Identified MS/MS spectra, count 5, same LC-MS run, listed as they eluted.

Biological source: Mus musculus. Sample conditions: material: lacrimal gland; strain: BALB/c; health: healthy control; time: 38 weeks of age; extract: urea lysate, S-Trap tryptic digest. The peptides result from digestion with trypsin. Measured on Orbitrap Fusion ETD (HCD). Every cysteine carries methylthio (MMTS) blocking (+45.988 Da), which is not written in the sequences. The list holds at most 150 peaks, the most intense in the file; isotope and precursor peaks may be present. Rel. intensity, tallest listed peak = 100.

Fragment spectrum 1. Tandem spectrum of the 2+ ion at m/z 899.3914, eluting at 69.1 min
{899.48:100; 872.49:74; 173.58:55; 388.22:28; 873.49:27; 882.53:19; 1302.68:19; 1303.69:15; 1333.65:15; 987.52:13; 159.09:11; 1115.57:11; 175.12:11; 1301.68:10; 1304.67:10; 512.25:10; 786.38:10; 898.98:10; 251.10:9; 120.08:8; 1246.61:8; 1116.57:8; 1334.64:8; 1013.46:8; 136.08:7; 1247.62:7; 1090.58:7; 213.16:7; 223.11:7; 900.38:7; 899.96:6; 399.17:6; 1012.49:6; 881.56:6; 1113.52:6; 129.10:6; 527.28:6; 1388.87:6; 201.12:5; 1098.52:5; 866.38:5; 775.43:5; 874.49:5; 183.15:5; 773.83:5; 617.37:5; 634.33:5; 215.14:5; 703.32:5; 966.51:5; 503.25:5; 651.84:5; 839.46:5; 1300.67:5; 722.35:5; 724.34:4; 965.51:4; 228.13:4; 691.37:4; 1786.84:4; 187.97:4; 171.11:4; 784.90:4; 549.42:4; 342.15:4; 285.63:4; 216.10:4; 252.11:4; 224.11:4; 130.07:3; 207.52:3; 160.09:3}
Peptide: WCQSMQDPSASLLER isolated at M+1
Conf.: 99%
Lower-ranked matches: none close
Calculated monoisotopic mass: 1795.7692 Da | Protein: Peroxisomal carnitine O-octanoyltransferase (Crot, Q9DC50) | Residues: 465-479 | Observed mass: 1796.768 Da (M+1 peak)
What each peak is:
159.09	immonium W
160.09	immonium W 13C
175.12	y1
388.22	y7(2+)
617.37	y5
722.35	y13-18(2+)
775.43	y7
872.49	y8
873.49	y8 13C
874.49	y8 13C2
987.52	y9
1115.57	y10
1116.57	y10 13C
1246.61	y11
1247.62	y11 13C
1333.65	y12
1334.64	y12 13C

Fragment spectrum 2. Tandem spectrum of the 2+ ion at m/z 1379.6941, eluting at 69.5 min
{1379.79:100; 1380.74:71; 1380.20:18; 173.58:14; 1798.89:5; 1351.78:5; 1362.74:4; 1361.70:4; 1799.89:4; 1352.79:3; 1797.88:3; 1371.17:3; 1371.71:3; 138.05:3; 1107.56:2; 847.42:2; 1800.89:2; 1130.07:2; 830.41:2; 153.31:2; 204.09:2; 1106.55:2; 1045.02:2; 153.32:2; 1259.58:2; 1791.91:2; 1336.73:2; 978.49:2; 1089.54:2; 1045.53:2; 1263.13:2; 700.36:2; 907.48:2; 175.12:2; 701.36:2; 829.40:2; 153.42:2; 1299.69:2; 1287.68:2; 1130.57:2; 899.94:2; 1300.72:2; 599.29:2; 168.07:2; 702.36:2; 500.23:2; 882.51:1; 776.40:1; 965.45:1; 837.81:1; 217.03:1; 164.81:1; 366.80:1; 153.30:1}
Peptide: LAAEDVTFIGPDTHAIQAMGDKIESK isolated at M+1
Conf.: 90%
Lower-ranked matches: none close
Calculated monoisotopic mass: 2756.3691 Da | Protein: Propionyl-CoA carboxylase alpha chain, mitochondrial (Pcca, Q91ZA3) | Residues: 152-177 | Observed mass: 2757.374 Da (M+1 peak)
What each peak is:
500.23	b5
700.36	b7
776.40	y7
829.40	b8-18
847.42	b8
978.49	y9
1089.54	y10-17
1106.55	y10
1107.56	y10 13C
1797.88	y17
1798.89	y17 13C
1799.89	y17 13C2
1800.89	y17 13C3

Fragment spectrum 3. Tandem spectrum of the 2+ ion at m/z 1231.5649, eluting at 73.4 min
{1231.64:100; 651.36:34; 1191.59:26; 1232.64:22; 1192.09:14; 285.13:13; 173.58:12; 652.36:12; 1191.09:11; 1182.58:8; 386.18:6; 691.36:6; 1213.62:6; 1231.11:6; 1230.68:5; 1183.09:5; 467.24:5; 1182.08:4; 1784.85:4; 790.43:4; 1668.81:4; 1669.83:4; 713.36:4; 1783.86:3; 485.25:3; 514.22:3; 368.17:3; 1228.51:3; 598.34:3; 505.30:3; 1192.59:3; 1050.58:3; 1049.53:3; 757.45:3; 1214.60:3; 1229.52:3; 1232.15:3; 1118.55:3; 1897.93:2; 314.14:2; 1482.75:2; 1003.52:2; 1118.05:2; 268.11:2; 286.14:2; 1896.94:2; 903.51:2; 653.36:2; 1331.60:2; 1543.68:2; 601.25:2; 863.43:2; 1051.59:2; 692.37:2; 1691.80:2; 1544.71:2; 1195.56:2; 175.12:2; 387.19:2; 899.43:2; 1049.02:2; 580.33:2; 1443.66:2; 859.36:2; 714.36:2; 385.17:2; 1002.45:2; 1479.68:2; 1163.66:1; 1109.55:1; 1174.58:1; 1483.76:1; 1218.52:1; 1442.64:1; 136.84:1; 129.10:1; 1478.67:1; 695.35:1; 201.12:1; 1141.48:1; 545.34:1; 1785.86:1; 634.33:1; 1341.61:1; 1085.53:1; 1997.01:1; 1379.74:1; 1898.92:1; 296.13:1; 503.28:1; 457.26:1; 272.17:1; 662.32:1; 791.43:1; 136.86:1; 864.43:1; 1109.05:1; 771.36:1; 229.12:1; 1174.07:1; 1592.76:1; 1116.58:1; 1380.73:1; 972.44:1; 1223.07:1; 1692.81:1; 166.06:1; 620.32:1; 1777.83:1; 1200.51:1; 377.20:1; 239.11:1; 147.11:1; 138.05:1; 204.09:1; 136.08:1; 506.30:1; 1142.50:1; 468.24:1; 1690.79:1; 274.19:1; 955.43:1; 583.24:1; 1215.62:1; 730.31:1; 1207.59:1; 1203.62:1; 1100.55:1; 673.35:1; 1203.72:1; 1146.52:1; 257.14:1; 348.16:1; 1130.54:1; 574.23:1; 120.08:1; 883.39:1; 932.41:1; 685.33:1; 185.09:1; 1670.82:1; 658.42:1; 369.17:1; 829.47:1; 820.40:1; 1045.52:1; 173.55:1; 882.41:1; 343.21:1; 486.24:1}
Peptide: GIPSEAESFTTLSCEPDPPNAPR isolated at M+1
Conf.: 90%
Lower-ranked matches: none close
Calculated monoisotopic mass: 2460.0937 Da | Protein: Fibronectin type-III domain-containing protein 3A (Fndc3a, Q8BX90) | Residues: 356-378 | Observed mass: 2461.115 Da (M+1 peak)
What each peak is:
120.08	immonium F
175.12	y1
272.17	y2
343.21	y3
457.26	y4
634.33	y6-17
651.36	y6
652.36	y6 13C
653.36	y6 13C2
771.36	b8
863.43	y8
1141.48	y10
1228.51	y11
1229.52	y11 13C
1341.61	y12
1442.64	y13
1443.66	y13 13C
1543.68	y14
1777.83	y16

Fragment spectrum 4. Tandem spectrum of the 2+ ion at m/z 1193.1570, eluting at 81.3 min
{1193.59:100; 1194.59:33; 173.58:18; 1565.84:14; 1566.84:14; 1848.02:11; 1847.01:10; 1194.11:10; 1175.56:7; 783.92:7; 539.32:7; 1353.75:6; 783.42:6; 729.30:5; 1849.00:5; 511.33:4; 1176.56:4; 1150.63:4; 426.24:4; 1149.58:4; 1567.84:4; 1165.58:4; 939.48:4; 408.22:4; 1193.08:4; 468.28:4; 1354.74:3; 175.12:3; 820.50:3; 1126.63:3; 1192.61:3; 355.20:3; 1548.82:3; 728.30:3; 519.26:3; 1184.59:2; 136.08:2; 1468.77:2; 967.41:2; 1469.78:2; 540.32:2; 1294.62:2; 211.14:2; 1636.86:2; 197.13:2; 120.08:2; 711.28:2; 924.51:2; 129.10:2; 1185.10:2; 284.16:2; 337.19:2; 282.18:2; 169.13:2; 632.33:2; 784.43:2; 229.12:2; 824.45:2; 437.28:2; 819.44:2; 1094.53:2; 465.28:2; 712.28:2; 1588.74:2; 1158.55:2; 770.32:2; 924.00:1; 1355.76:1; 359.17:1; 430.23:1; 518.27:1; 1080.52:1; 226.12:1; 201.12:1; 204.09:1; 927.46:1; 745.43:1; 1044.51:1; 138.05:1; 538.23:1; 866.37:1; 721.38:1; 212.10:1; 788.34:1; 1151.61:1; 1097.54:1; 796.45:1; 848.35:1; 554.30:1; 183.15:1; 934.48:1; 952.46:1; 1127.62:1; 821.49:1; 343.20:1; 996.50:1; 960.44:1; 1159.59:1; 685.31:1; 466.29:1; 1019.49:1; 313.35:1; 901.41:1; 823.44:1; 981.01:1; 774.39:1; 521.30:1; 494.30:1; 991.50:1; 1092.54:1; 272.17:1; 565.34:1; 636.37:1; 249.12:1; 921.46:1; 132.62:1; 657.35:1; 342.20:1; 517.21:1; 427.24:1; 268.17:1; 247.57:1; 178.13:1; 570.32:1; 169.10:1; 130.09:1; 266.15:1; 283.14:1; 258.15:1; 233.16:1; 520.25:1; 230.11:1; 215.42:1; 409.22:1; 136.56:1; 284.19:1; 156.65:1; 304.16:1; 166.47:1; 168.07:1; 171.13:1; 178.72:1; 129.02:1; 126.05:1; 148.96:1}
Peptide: APVSALPLAPN[Deamidated]NLGGGPIILGAESR
Conf.: 95%
Lower-ranked matches: none close
Calculated monoisotopic mass: 2384.3064 Da | Precursor mass error: -2.9 ppm | Observed mass: 2384.299 Da
What each peak is:
169.10	b2
175.12	y1
212.10	int GGP
258.15	int VSA
266.15	int PVS-18
268.17	b3
282.18	int ALP
284.16	int PVS
337.19	b4-18
355.20	b4
408.22	b5-18
426.24	b5
427.24	b5 13C
468.28	int PVSAL
511.33	a6
519.26	y5
521.30	b6-18
539.32	b6
540.32	b6 13C
565.34	int PVSALP
632.33	y6
636.37	b7
745.43	y7
783.42	y16(2+)
783.92	y16(2+) 13C
784.43	y16(2+) 13C2
820.50	b9
821.49	b9 13C
924.00	y19(2+)
924.51	y19(2+) 13C
1126.63	y12
1127.62	y12 13C
1353.75	y14
1468.77	y15
1469.78	y15 13C
1548.82	y16-17
1565.84	y16
1566.84	y16 13C
1567.84	y16 13C2
1636.86	y17
1847.01	y19
1848.02	y19 13C
1849.00	y19 13C2

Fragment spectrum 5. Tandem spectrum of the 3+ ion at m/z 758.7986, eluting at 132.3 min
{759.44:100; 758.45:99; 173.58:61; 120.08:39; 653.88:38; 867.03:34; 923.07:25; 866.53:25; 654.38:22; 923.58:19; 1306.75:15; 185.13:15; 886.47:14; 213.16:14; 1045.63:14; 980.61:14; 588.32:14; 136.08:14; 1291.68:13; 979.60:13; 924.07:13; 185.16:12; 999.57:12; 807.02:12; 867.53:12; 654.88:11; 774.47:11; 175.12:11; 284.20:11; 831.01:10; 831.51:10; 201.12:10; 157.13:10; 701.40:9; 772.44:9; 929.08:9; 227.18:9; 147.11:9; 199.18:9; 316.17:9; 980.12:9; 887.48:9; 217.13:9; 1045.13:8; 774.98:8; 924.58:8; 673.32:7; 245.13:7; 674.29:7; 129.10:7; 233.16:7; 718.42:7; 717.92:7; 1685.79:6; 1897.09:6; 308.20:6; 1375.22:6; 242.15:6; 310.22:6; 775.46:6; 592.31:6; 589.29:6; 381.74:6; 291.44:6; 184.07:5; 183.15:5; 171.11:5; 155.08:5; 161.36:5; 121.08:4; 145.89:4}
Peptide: ALMLLALLTLFALLSRLTGSR isolated at M+1
Conf.: 90%
Lower-ranked matches: none close
Calculated monoisotopic mass: 2272.3705 Da | Protein: Voltage-gated monoatomic cation channel TMEM109 (Tmem109, Q3UBX0) | Residues: 186-206 | Observed mass: 2273.374 Da (M+1 peak)
What each peak is:
120.08	immonium F
121.08	immonium F 13C
157.13	a2
175.12	y1
185.13	b2
316.17	b3
717.92	y13(2+)
718.42	y13(2+) 13C
774.47	y14(2+)
774.98	y14(2+) 13C
831.01	y15(2+)
831.51	y15(2+) 13C
866.53	y16(2+)
867.03	y16(2+) 13C
867.53	y16(2+) 13C2
923.07	y17(2+)
923.58	y17(2+) 13C
924.07	y17(2+) 13C2
924.58	y17(2+) 13C3
979.60	y18(2+)
1045.13	y19(2+)
1045.63	y19(2+) 13C